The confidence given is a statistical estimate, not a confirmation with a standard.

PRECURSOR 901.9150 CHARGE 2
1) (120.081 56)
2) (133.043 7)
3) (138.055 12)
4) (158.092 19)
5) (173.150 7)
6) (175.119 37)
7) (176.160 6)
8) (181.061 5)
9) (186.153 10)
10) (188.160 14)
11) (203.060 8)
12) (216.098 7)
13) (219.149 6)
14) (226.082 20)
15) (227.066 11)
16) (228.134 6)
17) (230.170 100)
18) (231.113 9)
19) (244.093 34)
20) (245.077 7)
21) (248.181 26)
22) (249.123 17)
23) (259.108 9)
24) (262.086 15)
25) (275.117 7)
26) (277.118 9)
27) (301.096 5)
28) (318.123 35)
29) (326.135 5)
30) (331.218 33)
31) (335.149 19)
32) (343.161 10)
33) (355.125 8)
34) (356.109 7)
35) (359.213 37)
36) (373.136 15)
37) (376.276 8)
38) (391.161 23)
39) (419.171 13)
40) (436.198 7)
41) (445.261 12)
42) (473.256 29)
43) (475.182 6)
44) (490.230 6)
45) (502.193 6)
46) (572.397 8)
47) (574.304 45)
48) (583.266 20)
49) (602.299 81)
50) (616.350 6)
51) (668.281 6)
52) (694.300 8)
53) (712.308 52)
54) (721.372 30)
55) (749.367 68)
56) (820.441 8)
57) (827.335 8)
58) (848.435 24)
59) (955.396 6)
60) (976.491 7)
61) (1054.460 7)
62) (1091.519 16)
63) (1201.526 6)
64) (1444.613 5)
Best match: (+229.16)-ENEFVQDEFTC(+57.02)R
Confidence: 99%
Modified residues: a TMT 6/10/11-plex tag on the N-terminus and carbamidomethylation on C11
Chemical formula: C74[13C]4H116N19[15N]O27S
Calculated mass: 1801.8144 Da
Bonds covered: 11 of 11
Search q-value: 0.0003
From protein: Metabotropic glutamate receptor 1 (Grm1, P23385)
Residues: 552-563
Residues whose order the peaks leave open: none
Fragment matches:
1) (120.081 56) = immonium F
2) (133.043 7) = immonium C(cam)
3) (138.055 12) = none
4) (158.092 19) = y1-NH3
5) (173.150 7) = none
6) (175.119 37) = y1
7) (176.160 6) = none
8) (181.061 5) = none
9) (186.153 10) = none
10) (188.160 14) = none
11) (203.060 8) = none
12) (216.098 7) = int(NE-CO)
13) (219.149 6) = none
14) (226.082 20) = int(NE-H2O)
15) (227.066 11) = int(DE-H2O)
16) (228.134 6) = int(VQ)
17) (230.170 100) = whole tag
18) (231.113 9) = int(FT-H2O)
19) (244.093 34) = int(NE)
20) (245.077 7) = int(DE)
21) (248.181 26) = none
22) (249.123 17) = int(FT)
23) (259.108 9) = int(EF-H2O)
24) (262.086 15) = int(TC(+57.02))
25) (275.117 7) = none
26) (277.118 9) = int(EF)
27) (301.096 5) = none
28) (318.123 35) = y2-NH3
29) (326.135 5) = none
30) (331.218 33) = a1
31) (335.149 19) = y2
32) (343.161 10) = int(VQD)
33) (355.125 8) = int(QDE-H2O)
34) (356.109 7) = none
35) (359.213 37) = b1
36) (373.136 15) = int(QDE)
37) (376.276 8) = none
38) (391.161 23) = int(NEF)
39) (419.171 13) = y3-NH3
40) (436.198 7) = y3
41) (445.261 12) = a2
42) (473.256 29) = b2
43) (475.182 6) = none
44) (490.230 6) = int(NEFV)
45) (502.193 6) = none
46) (572.397 8) = none
47) (574.304 45) = a3
48) (583.266 20) = y4
49) (602.299 81) = b3
50) (616.350 6) = none
51) (668.281 6) = none
52) (694.300 8) = y5-H2O
53) (712.308 52) = y5
54) (721.372 30) = a4
55) (749.367 68) = b4
56) (820.441 8) = a5
57) (827.335 8) = y6
58) (848.435 24) = b5
59) (955.396 6) = y7
60) (976.491 7) = b6
61) (1054.460 7) = y8
62) (1091.519 16) = b7
63) (1201.526 6) = y9
64) (1444.613 5) = y11

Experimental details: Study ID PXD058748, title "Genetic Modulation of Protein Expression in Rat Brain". Sample source (organism): Rattus norvegicus. Sample details: material: whole brain. Digestion of the proteins employed trypsin. The instrument was Orbitrap Fusion, and the fragmentation method was HCD.